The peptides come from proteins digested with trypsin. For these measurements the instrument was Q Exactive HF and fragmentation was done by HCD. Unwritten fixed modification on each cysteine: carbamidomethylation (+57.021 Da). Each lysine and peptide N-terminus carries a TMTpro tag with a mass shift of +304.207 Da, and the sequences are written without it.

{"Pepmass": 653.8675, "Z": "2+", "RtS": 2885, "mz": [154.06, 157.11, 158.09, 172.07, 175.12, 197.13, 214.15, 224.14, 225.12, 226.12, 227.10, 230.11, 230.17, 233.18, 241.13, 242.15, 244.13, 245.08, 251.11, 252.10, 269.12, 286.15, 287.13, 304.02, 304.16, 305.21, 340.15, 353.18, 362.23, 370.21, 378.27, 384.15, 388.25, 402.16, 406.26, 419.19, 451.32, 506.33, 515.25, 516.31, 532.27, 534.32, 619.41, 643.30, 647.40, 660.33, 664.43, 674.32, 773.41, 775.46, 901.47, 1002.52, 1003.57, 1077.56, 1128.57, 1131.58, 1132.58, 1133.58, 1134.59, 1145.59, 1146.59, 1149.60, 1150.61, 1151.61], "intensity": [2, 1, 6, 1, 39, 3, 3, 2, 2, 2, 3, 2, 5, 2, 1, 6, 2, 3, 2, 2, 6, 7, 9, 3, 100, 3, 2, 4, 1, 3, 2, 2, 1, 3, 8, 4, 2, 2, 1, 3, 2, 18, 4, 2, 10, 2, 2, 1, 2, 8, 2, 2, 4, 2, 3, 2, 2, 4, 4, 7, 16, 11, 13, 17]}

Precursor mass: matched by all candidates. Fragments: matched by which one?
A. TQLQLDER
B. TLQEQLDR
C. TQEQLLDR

A, that is, TQLQLDER. Matching b and y ions: 12 for A, 5 for B and 6 for C.

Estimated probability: 99%
Ion assignments:
y1 175.12
y2 304.16
y3 419.19
y4 532.27
y5 660.33
y6 773.41
y7 901.47
b1 406.26
b2 534.32
b3 647.40
b4 775.46
b6 1003.57
y1-H2O 157.11
y1-NH3 158.09
y2-H2O 286.15
y2-NH3 287.13
y3-NH3 402.16
y4-NH3 515.25
y5-NH3 643.30
b2-H2O 516.31
a1 378.27
a2 506.33
a3 619.41
internal QL-CO 214.15
internal QL 242.15
internal DE 245.08
internal QLQ 370.21
intact tag 305.21